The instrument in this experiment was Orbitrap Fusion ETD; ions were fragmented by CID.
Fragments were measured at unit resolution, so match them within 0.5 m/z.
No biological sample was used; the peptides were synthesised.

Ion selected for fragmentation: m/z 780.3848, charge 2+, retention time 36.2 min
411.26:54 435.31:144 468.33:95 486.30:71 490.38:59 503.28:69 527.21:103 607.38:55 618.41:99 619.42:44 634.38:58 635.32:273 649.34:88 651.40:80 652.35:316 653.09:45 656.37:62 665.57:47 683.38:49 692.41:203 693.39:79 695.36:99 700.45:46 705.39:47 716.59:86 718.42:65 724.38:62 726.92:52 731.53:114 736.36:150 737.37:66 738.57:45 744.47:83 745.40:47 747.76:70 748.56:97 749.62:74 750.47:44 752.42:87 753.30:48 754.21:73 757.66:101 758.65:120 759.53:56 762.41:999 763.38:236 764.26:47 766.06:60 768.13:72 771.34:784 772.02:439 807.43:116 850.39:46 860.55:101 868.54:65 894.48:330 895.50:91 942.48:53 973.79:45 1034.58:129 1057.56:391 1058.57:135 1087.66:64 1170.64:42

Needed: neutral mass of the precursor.
1558.755 Da, which is the difference m/z − 1.00728 multiplied by 2.

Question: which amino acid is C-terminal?
Lysine, symbol K.

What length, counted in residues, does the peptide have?
It contains 14 residues.

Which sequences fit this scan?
{"QSSSLYSDPLATYK": "99%"}

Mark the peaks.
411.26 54 y3
435.31 144 ?
468.33 95 ?
486.30 71 b5-NH3
490.38 59 ?
503.28 69 b5
527.21 103 ?
607.38 55 ?
618.41 99 ?
619.42 44 ?
634.38 58 ?
635.32 273 ?
649.34 88 b6-NH3
651.40 80 ?
652.35 316 ?
653.09 45 ?
656.37 62 ?
665.57 47 ?
683.38 49 ?
692.41 203 y6
693.39 79 y6 iso1
695.36 99 ?
700.45 46 ?
705.39 47 ?
716.59 86 y13²⁺
718.42 65 ?
724.38 62 ?
726.92 52 ?
731.53 114 ?
736.36 150 b7-NH3
737.37 66 b7-NH3 iso1
738.57 45 ?
744.47 83 ?
745.40 47 ?
747.76 70 ?
748.56 97 ?
749.62 74 ?
750.47 44 ?
752.42 87 ?
753.30 48 ?
754.21 73 ?
757.66 101 ?
758.65 120 ?
759.53 56 ?
762.41 999 ?
763.38 236 ?
764.26 47 ?
766.06 60 ?
768.13 72 ?
771.34 784 prec-H2O²⁺
772.02 439 ?
807.43 116 y7
850.39 46 b8-H2O
860.55 101 ?
868.54 65 b8
894.48 330 y8
895.50 91 y8 iso1
942.48 53 ?
973.79 45 ?
1034.58 129 ?
1057.56 391 y9
1058.57 135 y9 iso1
1087.66 64 ?
1170.64 42 y10

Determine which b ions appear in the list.
b5 and b8.

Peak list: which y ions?
y3, y6, y7, y8, y9, y10 and y13.

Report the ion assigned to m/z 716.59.
m/z 716.59 is y13²⁺: the last 13 residues (SSSLYSDPLATYK), charge 2+.